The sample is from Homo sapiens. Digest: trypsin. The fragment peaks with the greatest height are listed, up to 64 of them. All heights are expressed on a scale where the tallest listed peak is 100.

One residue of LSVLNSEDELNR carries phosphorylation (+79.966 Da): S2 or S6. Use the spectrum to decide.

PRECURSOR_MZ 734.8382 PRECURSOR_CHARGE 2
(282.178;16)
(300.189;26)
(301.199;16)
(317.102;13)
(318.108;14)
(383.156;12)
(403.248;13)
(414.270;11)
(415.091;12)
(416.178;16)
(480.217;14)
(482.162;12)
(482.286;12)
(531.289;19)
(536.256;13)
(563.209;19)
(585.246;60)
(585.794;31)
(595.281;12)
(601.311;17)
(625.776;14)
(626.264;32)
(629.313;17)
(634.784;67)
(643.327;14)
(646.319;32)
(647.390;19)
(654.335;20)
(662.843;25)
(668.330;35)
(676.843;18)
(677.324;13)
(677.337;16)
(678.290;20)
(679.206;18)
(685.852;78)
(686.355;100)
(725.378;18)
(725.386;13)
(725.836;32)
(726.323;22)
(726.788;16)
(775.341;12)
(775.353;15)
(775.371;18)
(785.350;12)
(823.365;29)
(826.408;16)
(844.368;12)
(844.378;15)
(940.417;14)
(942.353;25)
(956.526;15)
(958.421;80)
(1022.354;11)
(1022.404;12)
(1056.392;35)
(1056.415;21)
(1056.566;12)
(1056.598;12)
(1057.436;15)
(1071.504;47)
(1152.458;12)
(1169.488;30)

With the modification on S6 there is a fit to y9++ at 585.246, y10++ at 634.784 and y8+ at 1056.392; with it on S2 there is not. So it is S6: LSVLNS[Phospho]EDELNR.

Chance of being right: 99%
Fragment matches: 282.178 = b3-H2O+; 300.189 = b3+; 531.289 = y4+; 536.256 = y9-H3PO4++; 585.246 = y9++; 585.794 = y10-H3PO4++; 625.776 = y10-H2O++; 626.264 = y10-NH3++; 629.313 = y11-H3PO4++; 634.784 = y10++; 646.319 = y5+; 678.290 = y11++; 685.852 = precursor-H3PO4++; 686.355 = precursor-H3PO4++ isotope; 725.386 = b7-H3PO4+; 725.836 = precursor-H2O++; 726.323 = precursor-NH3++; 775.353 = y6+; 823.365 = b7+; 844.378 = y7-H3PO4+; 942.353 = y7+; 958.421 = y8-H3PO4+; 1056.392 = y8+; 1071.504 = y9-H3PO4+; 1152.458 = y9-NH3+; 1169.488 = y9+